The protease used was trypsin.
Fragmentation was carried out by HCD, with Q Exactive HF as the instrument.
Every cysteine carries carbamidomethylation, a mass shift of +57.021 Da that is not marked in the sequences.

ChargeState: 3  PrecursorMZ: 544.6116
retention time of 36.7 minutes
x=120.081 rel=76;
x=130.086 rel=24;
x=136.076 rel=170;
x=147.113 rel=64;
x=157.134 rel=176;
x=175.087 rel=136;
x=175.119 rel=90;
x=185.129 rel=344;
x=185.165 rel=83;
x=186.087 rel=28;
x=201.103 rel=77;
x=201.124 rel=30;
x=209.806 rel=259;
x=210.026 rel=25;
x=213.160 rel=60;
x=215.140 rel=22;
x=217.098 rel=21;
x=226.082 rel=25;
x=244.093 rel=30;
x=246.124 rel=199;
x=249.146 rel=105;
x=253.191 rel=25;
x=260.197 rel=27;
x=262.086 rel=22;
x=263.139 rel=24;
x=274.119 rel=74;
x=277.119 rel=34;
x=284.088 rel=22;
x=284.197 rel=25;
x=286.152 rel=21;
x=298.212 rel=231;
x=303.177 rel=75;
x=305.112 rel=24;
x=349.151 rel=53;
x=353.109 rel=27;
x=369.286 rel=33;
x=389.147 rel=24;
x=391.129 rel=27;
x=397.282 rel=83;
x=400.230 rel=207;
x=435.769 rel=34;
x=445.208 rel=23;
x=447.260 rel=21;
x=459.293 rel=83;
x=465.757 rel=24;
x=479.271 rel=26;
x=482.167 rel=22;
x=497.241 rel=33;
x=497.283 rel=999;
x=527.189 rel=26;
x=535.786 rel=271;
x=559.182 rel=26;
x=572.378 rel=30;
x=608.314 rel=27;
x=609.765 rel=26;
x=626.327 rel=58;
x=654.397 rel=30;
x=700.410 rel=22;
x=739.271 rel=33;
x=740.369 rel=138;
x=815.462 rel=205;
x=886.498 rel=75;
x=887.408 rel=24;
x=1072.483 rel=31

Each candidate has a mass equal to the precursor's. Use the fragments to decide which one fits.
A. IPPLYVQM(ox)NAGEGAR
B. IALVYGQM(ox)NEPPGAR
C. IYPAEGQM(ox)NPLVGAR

IALVYGQM(ox)NEPPGAR, choice B.

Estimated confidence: confident, 99%
Labelled peaks: 497.283 y5, 185.129 b2, 298.212 b3, 400.230 y4, 157.134 a2, 136.076 imm(Y), 740.369 y7, 249.146 y5++, 175.119 y1, 185.165 int(LV-CO), 397.282 b4, 303.177 y3, 213.160 int(LV), 626.327 y6, 349.151 int(YGQ), 369.286 a4, 1072.483 y10, 244.093 int(NE), 186.087 int(GQ), 391.129 int(M(ox)NE), 608.314 y6-H2O, 609.765 y11-NH3++, 284.197 int(ALV), 226.082 int(NE-H2O), 263.139 int(VY), 887.408 y8, 262.086 int(M(ox)N), 286.152 y3-NH3, 447.260 int(ALVY)